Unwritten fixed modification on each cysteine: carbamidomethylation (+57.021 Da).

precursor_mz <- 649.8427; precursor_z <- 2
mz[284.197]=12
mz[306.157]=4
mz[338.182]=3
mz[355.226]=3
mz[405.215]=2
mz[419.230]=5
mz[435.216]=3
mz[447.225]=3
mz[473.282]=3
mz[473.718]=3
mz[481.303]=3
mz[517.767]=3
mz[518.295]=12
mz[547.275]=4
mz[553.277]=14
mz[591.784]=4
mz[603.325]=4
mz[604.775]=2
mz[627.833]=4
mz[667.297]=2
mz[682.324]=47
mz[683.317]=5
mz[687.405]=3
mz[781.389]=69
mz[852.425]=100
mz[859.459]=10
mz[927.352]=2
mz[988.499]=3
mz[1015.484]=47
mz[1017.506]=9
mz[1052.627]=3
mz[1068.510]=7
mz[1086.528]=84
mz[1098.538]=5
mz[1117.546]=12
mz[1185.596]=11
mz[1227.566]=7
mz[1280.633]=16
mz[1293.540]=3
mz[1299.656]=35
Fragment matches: [(284.197, "b3"), (338.182, "y2"), (405.215, "internal-VAYA"), (518.295, "b5"), (553.277, "y4"), (682.324, "y5"), (781.389, "y6"), (852.425, "y7"), (1015.484, "y8"), (1068.510, "y9-H2O"), (1086.528, "y9"), (1185.596, "y10")]
Putative peptide: IVAYAVQ[Deamidated]TNYR
Assignment confidence: confident, 99%
Modifications: deamidation on Q7 | Chemical formula: C59H91N15O18 | Error: +3.2 ppm | Share of listed intensity explained: 71% | Bond coverage: 8 of 10 | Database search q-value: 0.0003 | Residues whose order the peaks leave open: T8-N9, Y10-R11

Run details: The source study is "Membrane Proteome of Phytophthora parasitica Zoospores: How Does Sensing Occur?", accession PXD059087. The sample was prepared from Phytophthora nicotianae. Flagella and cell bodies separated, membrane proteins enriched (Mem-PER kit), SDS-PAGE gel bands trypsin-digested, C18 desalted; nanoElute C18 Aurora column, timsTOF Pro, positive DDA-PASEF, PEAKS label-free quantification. The sample: material: zoospore cell body membrane fraction; time: zoospore stage; medium: V8 liquid medium, then 2% water agar for 7 days, zoospores released in water; extract: membrane-enriched (Mem-PER), SDS-PAGE gel band in-gel tryptic digest. Digested with trypsin. Which instrument? timsTOF Pro.